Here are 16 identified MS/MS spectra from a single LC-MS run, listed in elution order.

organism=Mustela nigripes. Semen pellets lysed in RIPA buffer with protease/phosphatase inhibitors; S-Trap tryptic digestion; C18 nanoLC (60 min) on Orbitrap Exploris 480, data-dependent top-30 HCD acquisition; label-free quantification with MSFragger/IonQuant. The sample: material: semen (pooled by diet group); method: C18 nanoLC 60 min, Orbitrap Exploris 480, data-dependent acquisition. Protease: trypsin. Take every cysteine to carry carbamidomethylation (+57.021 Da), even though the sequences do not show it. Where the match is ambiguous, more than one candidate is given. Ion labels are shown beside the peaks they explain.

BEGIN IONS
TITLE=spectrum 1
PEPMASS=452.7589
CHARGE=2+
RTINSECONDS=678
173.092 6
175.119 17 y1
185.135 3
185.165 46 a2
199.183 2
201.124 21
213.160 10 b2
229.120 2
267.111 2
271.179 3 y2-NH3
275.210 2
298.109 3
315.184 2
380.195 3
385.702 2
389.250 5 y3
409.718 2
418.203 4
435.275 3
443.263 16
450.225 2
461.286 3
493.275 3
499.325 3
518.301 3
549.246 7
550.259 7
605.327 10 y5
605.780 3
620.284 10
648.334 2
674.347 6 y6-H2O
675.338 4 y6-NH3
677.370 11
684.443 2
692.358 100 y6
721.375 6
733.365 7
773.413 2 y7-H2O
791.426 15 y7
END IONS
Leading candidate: LVSSETLR
Match probability: 0.99
Molecular formula: C38H69N11O14
Residues whose order the peaks leave open: S4-E5, T6-L7

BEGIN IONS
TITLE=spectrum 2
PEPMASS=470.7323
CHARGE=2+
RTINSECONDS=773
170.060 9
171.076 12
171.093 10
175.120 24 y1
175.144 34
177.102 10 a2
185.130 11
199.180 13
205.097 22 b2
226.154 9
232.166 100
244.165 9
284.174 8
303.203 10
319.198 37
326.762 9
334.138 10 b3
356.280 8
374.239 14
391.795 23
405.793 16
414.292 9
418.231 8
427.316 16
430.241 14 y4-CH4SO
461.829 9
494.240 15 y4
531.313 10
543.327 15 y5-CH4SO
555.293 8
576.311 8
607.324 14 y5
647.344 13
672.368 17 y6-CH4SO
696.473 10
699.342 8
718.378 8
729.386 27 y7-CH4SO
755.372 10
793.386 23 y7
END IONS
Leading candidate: FGELAM[+15.9949]TR
Match probability: 0.99
Molecular formula: C40H65N11O13S
Residues whose order the peaks leave open: A5-T7

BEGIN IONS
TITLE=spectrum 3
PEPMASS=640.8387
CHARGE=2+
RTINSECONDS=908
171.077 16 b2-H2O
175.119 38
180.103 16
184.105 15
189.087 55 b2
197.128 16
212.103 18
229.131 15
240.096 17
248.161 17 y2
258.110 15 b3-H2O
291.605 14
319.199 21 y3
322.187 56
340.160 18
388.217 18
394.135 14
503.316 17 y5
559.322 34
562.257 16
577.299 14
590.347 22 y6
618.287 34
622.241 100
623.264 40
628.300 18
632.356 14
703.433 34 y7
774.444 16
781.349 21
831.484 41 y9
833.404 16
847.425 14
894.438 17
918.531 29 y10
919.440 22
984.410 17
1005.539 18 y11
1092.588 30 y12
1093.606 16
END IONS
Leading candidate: TSSSSGALSLAATK
Match probability: 0.99
Molecular formula: C52H93N15O22
Residues whose order the peaks leave open: T1-S2, G6-A7, L10-A11, T13-K14

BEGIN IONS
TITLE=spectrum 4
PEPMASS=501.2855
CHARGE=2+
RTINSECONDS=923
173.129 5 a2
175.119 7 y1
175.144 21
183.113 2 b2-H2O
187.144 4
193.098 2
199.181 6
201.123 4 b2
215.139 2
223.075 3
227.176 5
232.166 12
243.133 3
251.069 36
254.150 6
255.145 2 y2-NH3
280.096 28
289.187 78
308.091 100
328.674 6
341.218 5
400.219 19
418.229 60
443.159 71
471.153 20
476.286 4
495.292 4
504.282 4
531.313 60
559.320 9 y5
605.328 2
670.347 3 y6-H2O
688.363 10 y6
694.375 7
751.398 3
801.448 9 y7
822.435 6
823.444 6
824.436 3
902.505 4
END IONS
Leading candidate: VTLETVSPR
Match probability: 0.90
Molecular formula: C43H76N12O15
Residues whose order the peaks leave open: V1-T2, T5-P8

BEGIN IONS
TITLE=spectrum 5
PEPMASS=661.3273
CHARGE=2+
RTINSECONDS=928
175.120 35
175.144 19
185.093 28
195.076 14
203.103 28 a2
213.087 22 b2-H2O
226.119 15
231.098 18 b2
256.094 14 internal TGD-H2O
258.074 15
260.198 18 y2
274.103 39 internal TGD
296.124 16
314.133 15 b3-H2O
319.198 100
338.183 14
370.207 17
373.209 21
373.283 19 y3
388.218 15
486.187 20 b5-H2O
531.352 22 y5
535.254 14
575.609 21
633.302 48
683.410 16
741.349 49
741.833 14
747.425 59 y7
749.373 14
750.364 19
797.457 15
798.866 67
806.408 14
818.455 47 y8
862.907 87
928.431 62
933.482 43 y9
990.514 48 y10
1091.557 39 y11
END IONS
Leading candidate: ETTGDASESALLK
Match probability: 0.99
Molecular formula: C54H92N14O24
Residues whose order the peaks leave open: E1-T2, S7-E8, S9-A10, L12-K13

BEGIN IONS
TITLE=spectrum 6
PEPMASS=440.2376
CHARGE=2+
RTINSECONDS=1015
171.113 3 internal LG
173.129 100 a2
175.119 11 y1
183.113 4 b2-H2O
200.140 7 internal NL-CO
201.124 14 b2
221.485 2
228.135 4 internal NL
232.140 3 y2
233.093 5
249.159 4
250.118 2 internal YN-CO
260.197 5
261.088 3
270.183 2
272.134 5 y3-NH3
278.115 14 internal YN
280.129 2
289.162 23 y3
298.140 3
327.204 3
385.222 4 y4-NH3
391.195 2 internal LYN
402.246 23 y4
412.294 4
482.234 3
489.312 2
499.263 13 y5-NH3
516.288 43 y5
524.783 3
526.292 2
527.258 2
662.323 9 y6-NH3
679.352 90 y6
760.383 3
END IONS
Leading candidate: SLYNLGGR
Match probability: 0.99
Molecular formula: C38H62N12O12
Residues whose order the peaks leave open: S1-L2

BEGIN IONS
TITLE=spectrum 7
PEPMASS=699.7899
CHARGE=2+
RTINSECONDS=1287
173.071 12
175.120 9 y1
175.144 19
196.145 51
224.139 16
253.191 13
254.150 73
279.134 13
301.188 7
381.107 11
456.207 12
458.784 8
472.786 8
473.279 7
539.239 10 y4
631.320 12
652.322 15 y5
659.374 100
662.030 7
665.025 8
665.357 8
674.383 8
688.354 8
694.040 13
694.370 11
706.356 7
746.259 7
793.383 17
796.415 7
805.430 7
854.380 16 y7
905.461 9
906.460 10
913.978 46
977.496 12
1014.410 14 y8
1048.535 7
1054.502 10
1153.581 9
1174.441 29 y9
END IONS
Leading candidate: [-17.0265]-QICCSDICGFR
Match probability: 0.90
Molecular formula: C56H87N17O19S3
Residues whose order the peaks leave open: Q1-I2, S5-D6, C8-F10

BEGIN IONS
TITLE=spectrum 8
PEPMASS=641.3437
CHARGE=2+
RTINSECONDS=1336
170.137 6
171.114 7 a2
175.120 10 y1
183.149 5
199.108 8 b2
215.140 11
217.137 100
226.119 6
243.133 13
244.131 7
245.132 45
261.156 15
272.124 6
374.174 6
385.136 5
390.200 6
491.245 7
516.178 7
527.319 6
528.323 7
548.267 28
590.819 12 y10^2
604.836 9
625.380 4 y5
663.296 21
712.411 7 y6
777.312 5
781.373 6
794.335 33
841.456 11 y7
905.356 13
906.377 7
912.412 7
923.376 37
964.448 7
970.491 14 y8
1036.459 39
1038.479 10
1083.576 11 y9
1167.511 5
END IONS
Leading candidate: TPLEESISHLR
Match probability: 0.90
Molecular formula: C55H92N16O19
Residues whose order the peaks leave open: I7-L10
Probable second peptide in the scan: LMIEMDGTENK [z=2] - 245.132: b2, 261.156: y2, 390.200: y3, 491.245: y4, 548.267: y5, 663.296: y6, 794.335: y7, 923.376: y8, 1036.459: y9, 1167.511: y10

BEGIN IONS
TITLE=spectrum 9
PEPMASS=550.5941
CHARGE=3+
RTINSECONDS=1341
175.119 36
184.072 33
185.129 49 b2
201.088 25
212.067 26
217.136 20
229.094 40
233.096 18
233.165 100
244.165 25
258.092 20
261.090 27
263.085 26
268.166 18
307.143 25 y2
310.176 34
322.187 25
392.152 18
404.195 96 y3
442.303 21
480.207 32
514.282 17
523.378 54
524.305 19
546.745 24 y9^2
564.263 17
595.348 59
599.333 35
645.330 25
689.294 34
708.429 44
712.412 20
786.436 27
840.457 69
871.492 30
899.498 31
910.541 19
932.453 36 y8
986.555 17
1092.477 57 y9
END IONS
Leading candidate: LAEMICGDLKDPCK
Match probability: 0.90
Molecular formula: C68H116N18O23S3
Residues whose order the peaks leave open: L1-A2, E3-I5, G7-D11, C13-K14

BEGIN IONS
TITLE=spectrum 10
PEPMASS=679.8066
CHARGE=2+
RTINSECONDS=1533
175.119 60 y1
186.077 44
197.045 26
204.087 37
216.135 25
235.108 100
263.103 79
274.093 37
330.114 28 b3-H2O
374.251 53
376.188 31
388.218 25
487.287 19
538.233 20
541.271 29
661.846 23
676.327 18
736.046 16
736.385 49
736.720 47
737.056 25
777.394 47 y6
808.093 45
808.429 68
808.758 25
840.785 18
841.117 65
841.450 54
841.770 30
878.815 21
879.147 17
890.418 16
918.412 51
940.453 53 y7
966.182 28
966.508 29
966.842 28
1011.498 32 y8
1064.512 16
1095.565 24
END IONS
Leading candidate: ESMAYTVECLR
Match probability: 0.90
Molecular formula: C56H91N15O20S2
Residues whose order the peaks leave open: E1-M3, T6-L10

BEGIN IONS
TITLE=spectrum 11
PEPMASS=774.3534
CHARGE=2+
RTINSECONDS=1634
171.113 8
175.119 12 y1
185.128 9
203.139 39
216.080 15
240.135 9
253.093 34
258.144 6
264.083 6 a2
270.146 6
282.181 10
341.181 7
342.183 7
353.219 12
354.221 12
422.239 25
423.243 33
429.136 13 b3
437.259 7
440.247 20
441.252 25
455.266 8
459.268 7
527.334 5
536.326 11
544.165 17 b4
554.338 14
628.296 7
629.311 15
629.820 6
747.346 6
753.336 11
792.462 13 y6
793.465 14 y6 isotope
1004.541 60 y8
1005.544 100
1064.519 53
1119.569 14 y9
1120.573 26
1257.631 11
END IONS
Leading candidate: CMHDPDYEVLLR
Match probability: 0.90
Molecular formula: C66H102N18O21S2
Residues whose order the peaks leave open: C1-H3, P5-D6, Y7-L11

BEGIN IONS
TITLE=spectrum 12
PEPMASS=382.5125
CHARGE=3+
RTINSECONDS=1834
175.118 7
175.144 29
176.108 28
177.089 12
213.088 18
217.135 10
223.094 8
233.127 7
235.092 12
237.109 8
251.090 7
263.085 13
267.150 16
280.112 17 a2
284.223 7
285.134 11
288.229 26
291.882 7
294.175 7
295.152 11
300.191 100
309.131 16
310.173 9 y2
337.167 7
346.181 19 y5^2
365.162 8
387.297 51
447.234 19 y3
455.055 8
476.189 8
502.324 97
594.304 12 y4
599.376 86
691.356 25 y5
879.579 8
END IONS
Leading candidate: CFFPFHYK
Match probability: 0.90
Molecular formula: C58H72N12O11S
Residues whose order the peaks leave open: C1-F3, Y7-K8

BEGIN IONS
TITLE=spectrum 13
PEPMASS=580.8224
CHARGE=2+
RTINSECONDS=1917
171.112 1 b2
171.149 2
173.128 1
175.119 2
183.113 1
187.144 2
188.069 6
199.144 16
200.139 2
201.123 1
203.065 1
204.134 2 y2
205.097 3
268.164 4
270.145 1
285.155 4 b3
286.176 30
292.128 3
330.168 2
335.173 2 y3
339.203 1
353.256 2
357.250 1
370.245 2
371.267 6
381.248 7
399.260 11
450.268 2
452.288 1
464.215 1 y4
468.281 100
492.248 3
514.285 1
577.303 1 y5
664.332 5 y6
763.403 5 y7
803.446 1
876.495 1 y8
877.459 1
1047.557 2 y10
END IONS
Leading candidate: LGNLVSLEMGK
Match probability: 0.90
Molecular formula: C50H89N13O16S
Residues whose order the peaks leave open: G10-K11

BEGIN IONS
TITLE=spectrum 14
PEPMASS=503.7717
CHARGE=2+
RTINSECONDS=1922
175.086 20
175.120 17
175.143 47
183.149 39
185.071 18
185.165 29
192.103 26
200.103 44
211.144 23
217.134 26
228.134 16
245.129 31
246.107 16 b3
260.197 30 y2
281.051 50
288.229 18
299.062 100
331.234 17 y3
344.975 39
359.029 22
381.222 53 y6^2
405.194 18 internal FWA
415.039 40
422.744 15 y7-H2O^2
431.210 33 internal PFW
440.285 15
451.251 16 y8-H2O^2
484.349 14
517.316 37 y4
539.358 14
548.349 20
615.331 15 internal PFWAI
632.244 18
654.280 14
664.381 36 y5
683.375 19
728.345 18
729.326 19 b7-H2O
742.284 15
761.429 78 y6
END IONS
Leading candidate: SGTPFWAIK
Match probability: 0.99
Molecular formula: C49H71N11O12
Residues whose order the peaks leave open: S1-T3, I8-K9

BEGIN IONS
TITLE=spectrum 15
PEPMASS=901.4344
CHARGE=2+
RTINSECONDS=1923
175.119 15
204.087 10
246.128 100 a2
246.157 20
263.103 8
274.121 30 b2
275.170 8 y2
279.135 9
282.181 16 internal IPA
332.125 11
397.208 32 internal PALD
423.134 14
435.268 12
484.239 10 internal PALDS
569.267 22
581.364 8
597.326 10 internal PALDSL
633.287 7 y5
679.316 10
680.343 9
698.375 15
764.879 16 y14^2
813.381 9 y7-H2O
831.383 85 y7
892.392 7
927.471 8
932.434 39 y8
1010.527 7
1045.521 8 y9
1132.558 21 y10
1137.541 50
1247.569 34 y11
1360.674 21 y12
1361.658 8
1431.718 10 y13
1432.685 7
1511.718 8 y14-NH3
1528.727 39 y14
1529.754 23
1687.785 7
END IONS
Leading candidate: CIPALDSLTPTNEDQK
Match probability: 0.99
Molecular formula: C75H124N20O29S
Residues whose order the peaks leave open: C1-I2, P10-T11, N12-D14, Q15-K16

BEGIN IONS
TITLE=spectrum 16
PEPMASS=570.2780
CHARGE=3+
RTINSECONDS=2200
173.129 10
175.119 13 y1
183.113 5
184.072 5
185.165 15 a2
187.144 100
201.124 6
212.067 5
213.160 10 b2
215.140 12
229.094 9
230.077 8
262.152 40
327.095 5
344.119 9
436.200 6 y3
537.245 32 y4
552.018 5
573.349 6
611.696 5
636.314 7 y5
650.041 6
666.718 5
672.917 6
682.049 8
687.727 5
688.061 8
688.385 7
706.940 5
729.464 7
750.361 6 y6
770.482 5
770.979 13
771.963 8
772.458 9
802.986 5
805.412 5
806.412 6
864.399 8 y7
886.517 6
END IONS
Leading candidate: LVVECIMNNVTCTR
Match probability: 0.99
Molecular formula: C69H121N21O23S3
Residues whose order the peaks leave open: L1-V2, V3-M7, C12-T13